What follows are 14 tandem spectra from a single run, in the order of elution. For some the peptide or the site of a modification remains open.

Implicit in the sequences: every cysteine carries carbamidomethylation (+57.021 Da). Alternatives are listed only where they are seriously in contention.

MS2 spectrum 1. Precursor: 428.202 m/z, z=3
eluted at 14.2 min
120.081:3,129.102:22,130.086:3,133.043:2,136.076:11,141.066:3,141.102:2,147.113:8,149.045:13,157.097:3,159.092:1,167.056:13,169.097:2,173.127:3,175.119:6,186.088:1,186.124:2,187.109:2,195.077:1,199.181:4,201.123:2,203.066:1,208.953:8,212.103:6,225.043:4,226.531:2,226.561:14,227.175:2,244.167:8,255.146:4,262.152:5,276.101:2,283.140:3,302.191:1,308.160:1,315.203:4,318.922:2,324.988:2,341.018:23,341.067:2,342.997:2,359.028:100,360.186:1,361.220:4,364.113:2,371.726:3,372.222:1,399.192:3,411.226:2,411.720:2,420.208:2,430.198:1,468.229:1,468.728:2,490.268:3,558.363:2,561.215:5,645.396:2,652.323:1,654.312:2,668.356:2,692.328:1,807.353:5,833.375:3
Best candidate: SPYKDSDEVSR
Assignment confidence: probable, 90%
Protein match: ABC transporter permease (CBS1_04830, A0ABX5QRX3); Order not shown by the fragments: P2-Y3, S6-D7
Interpreted peaks:
136.08  Imm-Y
175.12  y1
262.15  y2
807.35  y7
361.22  y3
399.19  y10^3+
490.27  y4
157.10  a2
468.73  y8^2+ isotope
468.23  y8^2+
692.33  y6

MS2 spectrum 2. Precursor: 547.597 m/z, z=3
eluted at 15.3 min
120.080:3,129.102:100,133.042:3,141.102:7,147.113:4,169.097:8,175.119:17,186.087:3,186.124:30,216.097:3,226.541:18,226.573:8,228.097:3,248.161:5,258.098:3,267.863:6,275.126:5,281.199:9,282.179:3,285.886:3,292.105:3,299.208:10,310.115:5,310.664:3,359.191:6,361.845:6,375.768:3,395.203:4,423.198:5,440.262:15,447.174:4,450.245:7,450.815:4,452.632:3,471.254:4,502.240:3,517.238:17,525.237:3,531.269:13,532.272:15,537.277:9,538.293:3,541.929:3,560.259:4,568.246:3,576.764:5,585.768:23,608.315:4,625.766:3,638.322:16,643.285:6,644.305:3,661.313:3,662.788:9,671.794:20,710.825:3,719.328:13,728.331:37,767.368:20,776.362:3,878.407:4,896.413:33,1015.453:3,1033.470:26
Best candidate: GKLGDHHEETSGAFR
Assignment confidence: confident, 99%
Protein match: FecR family protein (CBS1_06385, A0ABX5QSA4); Order not shown by the fragments: G1-K2, G12-F14
Interpreted peaks:
728.33  y13^2+
896.41  y8
186.12  b2
1033.47  y9
585.77  y10^2+
767.37  y7
671.79  y12^2+
175.12  y1
517.24  y9^2+
638.32  y6
719.33  y13-H2O^2+
299.21  b3
662.79  y12-H2O^2+
281.20  b3-H2O
537.28  y5
169.10  b2-NH3
141.10  b3-H2O^2+
450.25  y4
643.29  y11^2+
310.12  GDH internal
275.13  HH internal
423.20  LGDH internal
576.76  y10-H2O^2+
608.32  b6
878.41  y8-H2O
471.25  b5
447.17  GDHH internal
282.18  b3-NH3
120.08  Imm-F
502.24  b9^2+
310.66  y6-H2O^2+
216.10  SGA internal
1015.45  y9-H2O

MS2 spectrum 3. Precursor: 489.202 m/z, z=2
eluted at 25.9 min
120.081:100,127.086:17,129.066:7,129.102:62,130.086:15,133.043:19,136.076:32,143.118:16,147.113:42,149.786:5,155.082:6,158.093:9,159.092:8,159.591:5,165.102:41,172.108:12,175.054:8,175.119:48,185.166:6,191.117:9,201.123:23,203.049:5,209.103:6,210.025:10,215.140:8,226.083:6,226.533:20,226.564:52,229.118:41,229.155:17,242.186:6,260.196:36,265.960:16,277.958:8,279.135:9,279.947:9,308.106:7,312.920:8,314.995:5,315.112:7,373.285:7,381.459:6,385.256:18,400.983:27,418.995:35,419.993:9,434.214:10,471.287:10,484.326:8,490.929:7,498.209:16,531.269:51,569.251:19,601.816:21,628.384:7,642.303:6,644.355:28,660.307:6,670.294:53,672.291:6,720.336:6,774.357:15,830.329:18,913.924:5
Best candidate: FCTACYR
Assignment confidence: confident, 98%
Protein match: [FeFe] hydrogenase H-cluster radical SAM maturase HydG (CBS1_09590, A0ABX5QU18); Order not shown by the fragments: C5-Y6
Interpreted peaks:
120.08  Imm-F
670.29  y5
175.12  y1
136.08  Imm-Y
133.04  Imm-C(cam)
569.25  y4
830.33  y6
498.21  y3
158.09  y1-NH3
308.11  b2

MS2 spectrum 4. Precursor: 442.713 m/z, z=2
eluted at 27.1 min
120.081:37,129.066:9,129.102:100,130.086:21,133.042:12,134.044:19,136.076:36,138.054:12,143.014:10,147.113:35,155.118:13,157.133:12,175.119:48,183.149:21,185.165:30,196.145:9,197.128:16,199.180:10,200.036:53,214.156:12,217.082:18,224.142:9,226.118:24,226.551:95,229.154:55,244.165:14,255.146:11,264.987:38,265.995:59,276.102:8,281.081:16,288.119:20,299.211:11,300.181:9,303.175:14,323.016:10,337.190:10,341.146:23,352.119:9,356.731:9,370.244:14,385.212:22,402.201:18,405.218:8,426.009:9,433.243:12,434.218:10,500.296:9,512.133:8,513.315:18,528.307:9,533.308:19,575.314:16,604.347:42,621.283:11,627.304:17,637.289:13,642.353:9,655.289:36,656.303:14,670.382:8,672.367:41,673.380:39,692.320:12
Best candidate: KAVAYAM(ox)D
Assignment confidence: likely, 75%
Other possibilities: anything else - unlikely, 25%
Interpreted peaks:
604.35  b6
136.08  Imm-Y
288.12  y3-CH4SO
533.31  b5
134.04  y1
217.08  y2-CH4SO
281.08  y2
370.24  b4
299.21  b3
352.12  y3

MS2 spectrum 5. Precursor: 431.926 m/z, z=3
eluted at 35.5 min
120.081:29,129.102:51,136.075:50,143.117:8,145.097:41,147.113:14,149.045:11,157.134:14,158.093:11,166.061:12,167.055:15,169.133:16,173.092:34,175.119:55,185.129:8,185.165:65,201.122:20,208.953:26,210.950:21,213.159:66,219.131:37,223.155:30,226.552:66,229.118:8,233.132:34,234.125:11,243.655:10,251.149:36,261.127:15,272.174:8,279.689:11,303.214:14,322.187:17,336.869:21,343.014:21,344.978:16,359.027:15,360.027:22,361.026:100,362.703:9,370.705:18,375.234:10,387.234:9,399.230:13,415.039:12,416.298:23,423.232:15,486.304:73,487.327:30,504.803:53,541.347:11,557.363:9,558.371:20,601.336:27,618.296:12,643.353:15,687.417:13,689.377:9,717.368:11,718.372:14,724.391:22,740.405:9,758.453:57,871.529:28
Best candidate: TAIHIAEAALKR
Assignment confidence: confident, 99%
Protein match: Sulfur reduction protein DsrE (CBS1_01890, A0ABX5QQG5); Order not shown by the fragments: T1-A2
Interpreted peaks:
758.45  y7
175.12  y1
504.80  y9^2+
145.10  a2
173.09  b2
871.53  y8
416.30  y3
336.87  y9^3+
558.37  y5
322.19  AIH internal
423.23  b4
303.21  y2
687.42  y6
541.35  y5-NH3
279.69  y5^2+
158.09  y1-NH3

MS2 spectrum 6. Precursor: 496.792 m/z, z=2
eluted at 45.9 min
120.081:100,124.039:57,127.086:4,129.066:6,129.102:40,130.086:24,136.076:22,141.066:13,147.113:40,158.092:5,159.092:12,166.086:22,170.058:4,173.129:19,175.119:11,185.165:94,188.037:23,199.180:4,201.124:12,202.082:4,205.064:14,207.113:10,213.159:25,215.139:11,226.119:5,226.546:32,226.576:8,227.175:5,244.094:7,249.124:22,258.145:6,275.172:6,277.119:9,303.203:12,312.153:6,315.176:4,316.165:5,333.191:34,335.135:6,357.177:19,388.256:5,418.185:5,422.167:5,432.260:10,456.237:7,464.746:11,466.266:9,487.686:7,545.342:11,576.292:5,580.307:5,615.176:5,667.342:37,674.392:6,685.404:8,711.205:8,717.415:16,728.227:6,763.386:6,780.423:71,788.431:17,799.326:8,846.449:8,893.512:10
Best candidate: VILSNYGVK
Assignment confidence: confident, 99%
Protein match: Ribokinase (CBS1_02915, A0ABX5QQT3); Order not shown by the fragments: G7-V8
Interpreted peaks:
185.17  a2
780.42  y7
129.10  y1-H2O
147.11  y1
667.34  y6
213.16  b2
130.09  y1-NH3
136.08  Imm-Y
303.20  y3
893.51  y8
466.27  y4
335.14  NYG internal
580.31  y5
422.17  SNYG internal

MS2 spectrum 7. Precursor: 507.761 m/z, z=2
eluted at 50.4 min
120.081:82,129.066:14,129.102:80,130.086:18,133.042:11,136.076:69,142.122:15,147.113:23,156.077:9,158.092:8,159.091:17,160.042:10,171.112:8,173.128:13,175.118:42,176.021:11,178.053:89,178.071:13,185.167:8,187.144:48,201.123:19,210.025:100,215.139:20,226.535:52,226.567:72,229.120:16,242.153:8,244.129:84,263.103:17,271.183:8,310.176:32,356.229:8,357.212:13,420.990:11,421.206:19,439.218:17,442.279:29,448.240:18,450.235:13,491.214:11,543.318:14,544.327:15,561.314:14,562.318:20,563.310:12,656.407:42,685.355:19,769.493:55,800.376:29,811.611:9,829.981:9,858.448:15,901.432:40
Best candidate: ITDFVEYK
Assignment confidence: confident, 99%
Protein match: PII-like signaling protein (CBS1_09415, A0ABX5QUV7); Order not shown by the fragments: F4-V5
Interpreted peaks:
120.08  Imm-F
129.10  y1-H2O
136.08  Imm-Y
187.14  a2
901.43  y7
310.18  y2
800.38  y6
147.11  y1
215.14  b2
685.36  y5
421.21  y3-H2O
130.09  y1-NH3
439.22  y3
491.21  DFVE internal

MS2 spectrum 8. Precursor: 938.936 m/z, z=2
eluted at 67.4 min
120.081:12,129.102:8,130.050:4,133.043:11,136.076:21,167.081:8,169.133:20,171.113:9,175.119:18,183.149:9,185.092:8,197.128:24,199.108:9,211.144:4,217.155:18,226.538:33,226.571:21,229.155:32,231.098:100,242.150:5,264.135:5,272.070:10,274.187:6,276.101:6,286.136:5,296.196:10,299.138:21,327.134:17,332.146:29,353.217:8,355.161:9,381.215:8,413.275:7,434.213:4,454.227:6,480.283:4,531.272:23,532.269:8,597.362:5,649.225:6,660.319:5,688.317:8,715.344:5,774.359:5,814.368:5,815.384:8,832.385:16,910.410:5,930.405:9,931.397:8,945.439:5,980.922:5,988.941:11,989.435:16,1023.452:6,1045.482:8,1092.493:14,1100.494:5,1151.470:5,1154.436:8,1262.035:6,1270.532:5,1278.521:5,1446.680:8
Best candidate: YYFTKEPYPDAAVTPD
Assignment confidence: probable, 90%
Protein match: Dipeptidase PepV (CBS1_03645, A0ABX5QR39); Order not shown by the fragments: F3-E6, P7-Y8, D10-A12, P15-D16
Interpreted peaks:
231.10  y2
332.15  y3
136.08  Imm-Y
299.14  a2
327.13  b2
832.39  b6
1092.49  b8
120.08  Imm-F
355.16  PDAA internal
815.38  b14-NH3^2+
688.32  y7
1045.48  y10
1446.68  b12
454.23  PDAAV internal
814.37  b6-H2O
242.15  AAV internal

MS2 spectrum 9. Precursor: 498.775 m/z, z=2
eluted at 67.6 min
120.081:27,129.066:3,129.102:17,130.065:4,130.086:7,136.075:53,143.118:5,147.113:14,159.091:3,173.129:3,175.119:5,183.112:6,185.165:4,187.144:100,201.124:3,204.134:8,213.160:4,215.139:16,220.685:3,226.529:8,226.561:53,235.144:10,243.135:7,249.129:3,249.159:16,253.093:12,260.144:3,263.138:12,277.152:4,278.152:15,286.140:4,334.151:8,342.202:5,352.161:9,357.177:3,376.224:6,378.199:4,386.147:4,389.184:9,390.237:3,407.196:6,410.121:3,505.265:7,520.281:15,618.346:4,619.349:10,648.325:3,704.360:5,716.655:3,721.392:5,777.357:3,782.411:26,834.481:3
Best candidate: TLYVLEMK
Assignment confidence: confident, 99%
Protein match: Bifunctional UDP-sugar hydrolase/5'-nucleotidase (CBS1_01430, A0ABX5QQ00); Order not shown by the fragments: T1-L2
Interpreted peaks:
187.14  a2
136.08  Imm-Y
782.41  y6
129.10  y1-H2O
249.16  LY-CO internal
215.14  b2
278.15  y2
520.28  y4
147.11  y1
263.14  YV internal
619.35  y5
235.14  YV-CO internal
389.18  y3-H2O
505.27  YVLE internal
130.09  y1-NH3
243.14  LE internal
407.20  y3
376.22  LYV internal
342.20  VLE internal
185.17  VL-CO internal
378.20  b3
277.15  LY internal
213.16  VL internal
260.14  y2-H2O

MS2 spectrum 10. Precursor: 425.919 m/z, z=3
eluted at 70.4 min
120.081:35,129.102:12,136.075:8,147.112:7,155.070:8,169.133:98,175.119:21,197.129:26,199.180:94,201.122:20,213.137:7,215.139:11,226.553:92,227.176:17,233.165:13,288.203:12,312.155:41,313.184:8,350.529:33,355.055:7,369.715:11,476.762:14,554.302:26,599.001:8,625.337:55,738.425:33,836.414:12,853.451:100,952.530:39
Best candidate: LLPVDIAEHIR
Assignment confidence: confident, 99%
Protein match: Glutamine synthetase (CBS1_02085, A0ABX5QUI3); Order not shown by the fragments: none
Interpreted peaks:
853.45  y7
169.13  PV-CO internal
199.18  a2
625.34  y5
312.16  PVD internal
952.53  y8
738.43  y6
350.53  y9^3+
554.30  y4
197.13  PV internal
175.12  y1
227.18  b2
476.76  y8^2+
836.41  y7-NH3
288.20  y2
369.72  y6^2+
213.14  y3^2+

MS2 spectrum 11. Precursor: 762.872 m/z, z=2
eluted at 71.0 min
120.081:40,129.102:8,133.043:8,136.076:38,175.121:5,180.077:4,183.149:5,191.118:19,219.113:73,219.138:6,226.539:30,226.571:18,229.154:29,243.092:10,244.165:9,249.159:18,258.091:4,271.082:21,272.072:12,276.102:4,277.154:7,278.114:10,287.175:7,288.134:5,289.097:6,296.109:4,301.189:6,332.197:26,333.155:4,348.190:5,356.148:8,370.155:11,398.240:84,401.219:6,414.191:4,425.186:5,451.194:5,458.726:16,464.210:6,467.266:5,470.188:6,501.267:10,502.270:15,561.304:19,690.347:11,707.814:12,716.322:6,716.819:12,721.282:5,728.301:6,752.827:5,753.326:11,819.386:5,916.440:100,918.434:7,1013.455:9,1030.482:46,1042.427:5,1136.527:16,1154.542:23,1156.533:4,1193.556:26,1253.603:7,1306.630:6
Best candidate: FALYNPEEYPGPK
Assignment confidence: confident, 99%
Protein match: Aspartate 1-decarboxylase (panD, A0ABX5QRT4); Order not shown by the fragments: F1-A2, P12-K13
Interpreted peaks:
916.44  y8
398.24  y4
219.11  b2
1030.48  y9
120.08  Imm-F
136.08  Imm-Y
332.20  b3
1193.56  y10
191.12  a2
561.30  y5
249.16  LY-CO internal
458.73  y8^2+
690.35  y6
278.11  YN internal
244.17  y2
1013.46  y9-NH3
356.15  PEE internal
129.10  y1-H2O
277.15  LY internal
1306.63  y11
301.19  y3
470.19  NPEE internal
348.19  ALY internal
819.39  y7

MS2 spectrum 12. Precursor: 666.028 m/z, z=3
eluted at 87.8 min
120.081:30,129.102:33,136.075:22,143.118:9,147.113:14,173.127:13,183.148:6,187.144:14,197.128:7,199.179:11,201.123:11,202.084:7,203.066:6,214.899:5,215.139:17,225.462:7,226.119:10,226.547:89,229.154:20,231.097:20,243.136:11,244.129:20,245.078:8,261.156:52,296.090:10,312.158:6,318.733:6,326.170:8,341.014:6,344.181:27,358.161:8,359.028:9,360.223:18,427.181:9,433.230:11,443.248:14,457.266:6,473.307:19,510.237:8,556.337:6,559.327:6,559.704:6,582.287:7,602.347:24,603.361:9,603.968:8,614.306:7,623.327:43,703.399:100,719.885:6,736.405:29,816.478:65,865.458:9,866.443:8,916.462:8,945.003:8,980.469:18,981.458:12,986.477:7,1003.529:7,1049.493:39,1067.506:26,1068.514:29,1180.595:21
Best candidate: KYM(ox)AILEDSLITELVNK
Assignment confidence: confident, 99%
Protein match: LysM peptidoglycan-binding domain-containing protein (CBS1_02480, A0ABX5QQW4); Order not shown by the fragments: K1-A4
Interpreted peaks:
703.40  y6
816.48  y7
261.16  y2
623.33  b5
1049.49  b9-H2O
129.10  y1-H2O
736.41  b6
1068.51  b9 isotope
344.18  ITE internal
1067.51  b9
602.35  y5
136.08  Imm-Y
1180.60  b10
244.13  y2-NH3
231.10  TE internal
473.31  y4
360.22  y3
980.47  b8
215.14  IT internal
147.11  y1
187.14  IT-CO internal
443.25  TELV internal
173.13  SL-CO internal
433.23  b7^2+
201.12  SL internal
243.14  LE internal
865.46  b7
510.24  b4
326.17  ITE-H2O internal
245.08  ED internal
358.16  LED internal
582.29  b10-NH3^2+
197.13  IT-H2O internal
457.27  LITE internal
559.33  b5-CH4SO
203.07  DS internal

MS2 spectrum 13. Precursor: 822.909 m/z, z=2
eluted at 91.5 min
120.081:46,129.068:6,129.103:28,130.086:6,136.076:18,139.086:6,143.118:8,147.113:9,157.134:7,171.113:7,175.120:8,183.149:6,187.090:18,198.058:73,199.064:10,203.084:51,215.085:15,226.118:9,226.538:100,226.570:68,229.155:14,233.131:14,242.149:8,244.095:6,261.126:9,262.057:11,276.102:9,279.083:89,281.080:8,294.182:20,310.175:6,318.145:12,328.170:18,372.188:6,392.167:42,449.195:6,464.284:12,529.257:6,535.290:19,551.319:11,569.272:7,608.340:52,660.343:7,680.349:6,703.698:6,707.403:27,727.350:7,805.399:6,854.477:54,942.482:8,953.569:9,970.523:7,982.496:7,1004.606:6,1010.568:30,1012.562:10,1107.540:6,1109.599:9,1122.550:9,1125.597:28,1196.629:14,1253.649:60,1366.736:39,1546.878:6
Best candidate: MM(ox)LGADGVFVGSGIFK
Assignment confidence: likely, 80%
Other possibilities: M(ox)MLGADGVFVGSGIFK - unlikely, 15%
Same sequence; the site is what is uncertain.
Protein match: Pyridoxal 5'-phosphate synthase subunit PdxS (pdxS, A0ABX5QT63)
Interpreted peaks, assuming the first:
279.08  b2
1253.65  y13
854.48  y8
608.34  y6
120.08  Imm-F
392.17  b3
1366.74  y14
1010.57  y10
1125.60  y11
129.10  y1-H2O
707.40  y7
294.18  y2
328.17  b3-CH4SO
215.09  b2-CH4SO
1196.63  y12
233.13  M(ox)L-CO internal
464.28  y4
318.15  M(ox)LG internal
551.32  y5
261.13  M(ox)L internal
147.11  y1
143.12  LG-CO internal
242.15  LGA internal
171.11  LG internal
130.09  y1-NH3

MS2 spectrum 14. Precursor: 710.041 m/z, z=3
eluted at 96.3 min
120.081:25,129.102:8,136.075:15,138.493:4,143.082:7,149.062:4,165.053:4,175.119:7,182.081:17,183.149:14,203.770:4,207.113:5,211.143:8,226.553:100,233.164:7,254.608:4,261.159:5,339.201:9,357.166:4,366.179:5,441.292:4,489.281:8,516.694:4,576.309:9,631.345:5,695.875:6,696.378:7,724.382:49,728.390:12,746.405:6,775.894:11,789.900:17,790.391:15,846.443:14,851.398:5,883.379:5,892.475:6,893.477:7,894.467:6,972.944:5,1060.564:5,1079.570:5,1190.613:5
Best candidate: TLLERDPHSVLEGMIIAAY
Assignment confidence: probable, 90%
Protein match: 4Fe-4S dicluster domain-containing protein (CBS1_01715, A0ABX5QUE9); Order not shown by the fragments: T1-D6, P7-S9, V10-L11, I16-A18
Interpreted peaks:
724.38  b13^2+
789.90  b14^2+
182.08  y1
136.08  Imm-Y
846.44  b15^2+
728.39  b6
696.38  b12^2+ isotope
894.47  b16-NH3^2+
695.88  b12^2+
1079.57  y10
631.35  b11^2+

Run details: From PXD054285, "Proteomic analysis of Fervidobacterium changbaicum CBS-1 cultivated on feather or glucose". The sample material stems from Fervidobacterium changbaicum. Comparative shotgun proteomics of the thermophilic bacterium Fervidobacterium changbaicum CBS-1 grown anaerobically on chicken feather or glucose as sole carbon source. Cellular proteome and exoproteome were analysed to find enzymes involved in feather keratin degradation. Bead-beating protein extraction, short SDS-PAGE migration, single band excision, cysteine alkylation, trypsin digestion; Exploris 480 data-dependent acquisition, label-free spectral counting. Conditions of this sample: strain: CBS-1; genome: CP026721. Proteins were cut into peptides with trypsin. Run on Orbitrap Exploris 480.